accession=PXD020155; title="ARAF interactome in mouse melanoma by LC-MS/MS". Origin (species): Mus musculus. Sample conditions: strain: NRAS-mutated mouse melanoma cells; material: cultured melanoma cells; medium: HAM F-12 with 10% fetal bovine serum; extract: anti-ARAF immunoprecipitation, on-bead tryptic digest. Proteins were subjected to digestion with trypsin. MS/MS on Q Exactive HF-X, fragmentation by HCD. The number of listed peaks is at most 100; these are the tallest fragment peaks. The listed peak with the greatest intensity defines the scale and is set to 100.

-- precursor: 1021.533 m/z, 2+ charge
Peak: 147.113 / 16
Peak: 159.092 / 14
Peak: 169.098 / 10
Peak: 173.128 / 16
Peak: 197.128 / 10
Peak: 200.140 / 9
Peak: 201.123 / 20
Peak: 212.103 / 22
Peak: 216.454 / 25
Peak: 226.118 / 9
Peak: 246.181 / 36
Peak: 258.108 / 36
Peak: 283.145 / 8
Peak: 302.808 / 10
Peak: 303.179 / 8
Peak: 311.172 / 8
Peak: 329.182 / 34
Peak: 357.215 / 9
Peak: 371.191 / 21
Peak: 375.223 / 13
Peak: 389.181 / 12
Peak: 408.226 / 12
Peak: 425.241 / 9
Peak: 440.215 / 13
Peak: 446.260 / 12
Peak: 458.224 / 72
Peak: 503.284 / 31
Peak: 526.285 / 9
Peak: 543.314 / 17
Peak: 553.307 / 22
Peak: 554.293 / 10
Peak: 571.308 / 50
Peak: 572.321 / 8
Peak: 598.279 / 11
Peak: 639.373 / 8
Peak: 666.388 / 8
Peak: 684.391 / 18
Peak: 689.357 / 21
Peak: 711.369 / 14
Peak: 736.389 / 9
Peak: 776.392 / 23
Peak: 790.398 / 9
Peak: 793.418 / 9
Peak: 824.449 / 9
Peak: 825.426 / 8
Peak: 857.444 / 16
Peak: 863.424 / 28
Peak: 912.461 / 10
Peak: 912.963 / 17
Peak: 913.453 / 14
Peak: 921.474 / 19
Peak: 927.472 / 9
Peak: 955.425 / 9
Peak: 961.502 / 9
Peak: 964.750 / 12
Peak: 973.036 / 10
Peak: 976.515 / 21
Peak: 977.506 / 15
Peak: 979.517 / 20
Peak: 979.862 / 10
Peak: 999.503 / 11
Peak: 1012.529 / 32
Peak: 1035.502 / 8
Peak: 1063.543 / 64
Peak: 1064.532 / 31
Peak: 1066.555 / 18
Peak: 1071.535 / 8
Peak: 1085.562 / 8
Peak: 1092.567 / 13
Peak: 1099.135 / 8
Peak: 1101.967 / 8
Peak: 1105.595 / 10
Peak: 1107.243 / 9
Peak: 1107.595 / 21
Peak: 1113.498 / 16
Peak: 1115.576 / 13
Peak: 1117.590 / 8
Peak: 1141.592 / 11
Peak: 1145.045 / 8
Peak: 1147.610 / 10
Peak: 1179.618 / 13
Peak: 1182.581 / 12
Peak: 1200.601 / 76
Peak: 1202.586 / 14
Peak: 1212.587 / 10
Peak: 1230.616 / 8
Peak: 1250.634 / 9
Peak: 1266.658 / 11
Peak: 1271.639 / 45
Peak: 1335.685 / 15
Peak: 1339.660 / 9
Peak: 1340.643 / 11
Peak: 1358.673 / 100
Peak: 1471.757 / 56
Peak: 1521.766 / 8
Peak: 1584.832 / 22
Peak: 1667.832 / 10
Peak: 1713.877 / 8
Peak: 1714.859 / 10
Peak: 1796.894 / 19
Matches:
1. SLQELLSAHSLSSWGAEVK (confidence 99%)
Intensity explained: 67%
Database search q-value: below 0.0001
Protein's organism: Mus musculus
Stretches of unproven order: S1-L2
Peaks accounted for: 147.11 -> y1; 159.09 -> imm(W); 173.13 -> a2; 201.12 -> b2; 246.18 -> y2; 258.11 -> QE internal; 311.17 -> b3-H2O; 329.18 -> b3; 357.22 -> y3-H2O; 371.19 -> LQE internal; 375.22 -> y3; 440.22 -> b4-H2O; 446.26 -> y4; 458.22 -> b4; 503.28 -> y5; 543.31 -> a5; 571.31 -> b5; 666.39 -> b6-H2O; 684.39 -> b6; 689.36 -> y6; 736.39 -> y14^2+; 776.39 -> y7; 790.40 -> b15-NH3^2+; 824.45 -> b8-H2O; 825.43 -> b8-NH3; 857.44 -> y16^2+; 863.42 -> y8; 912.46 -> y17-H2O^2+; 912.96 -> y17-NH3^2+; 921.47 -> y17^2+; 961.50 -> b9-H2O; 976.52 -> y9; 979.52 -> b9; 1012.53 -> precursor-H2O^2+; 1063.54 -> y10; 1066.56 -> b10; 1182.58 -> y11-H2O; 1200.60 -> y11; 1266.66 -> b12; 1271.64 -> y12; 1335.69 -> b13-H2O; 1340.64 -> y13-H2O; 1358.67 -> y13; 1471.76 -> y14; 1521.77 -> b14-H2O; 1584.83 -> y15; 1667.83 -> b16; 1713.88 -> y16; 1796.89 -> b17